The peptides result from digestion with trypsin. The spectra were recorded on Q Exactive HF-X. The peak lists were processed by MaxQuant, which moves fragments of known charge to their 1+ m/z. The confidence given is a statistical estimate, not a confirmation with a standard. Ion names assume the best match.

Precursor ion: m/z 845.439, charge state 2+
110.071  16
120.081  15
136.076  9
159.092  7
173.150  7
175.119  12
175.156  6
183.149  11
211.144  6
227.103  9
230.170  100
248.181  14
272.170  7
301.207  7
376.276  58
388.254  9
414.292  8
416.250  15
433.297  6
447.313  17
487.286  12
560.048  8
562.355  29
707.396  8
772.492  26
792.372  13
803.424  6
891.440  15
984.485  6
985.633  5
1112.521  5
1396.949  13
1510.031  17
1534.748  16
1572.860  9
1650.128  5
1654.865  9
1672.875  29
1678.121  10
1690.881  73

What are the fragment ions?
376.276: y1
447.313: y2
707.396: y4
416.250: b1
487.286: b2
1112.521: b7
388.254: a1
120.081: Imm-F
159.092: Imm-W
230.170: intact tag

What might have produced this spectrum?
(+229.16)-WAFSFDEMAK(+229.16)
Match probability: 99%
Could also be: none in contention

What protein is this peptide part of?
Gastric triacylglycerol lipase (LIPF, P07098), residues 138 to 147; the same sequence is also encoded elsewhere (other genes: 2).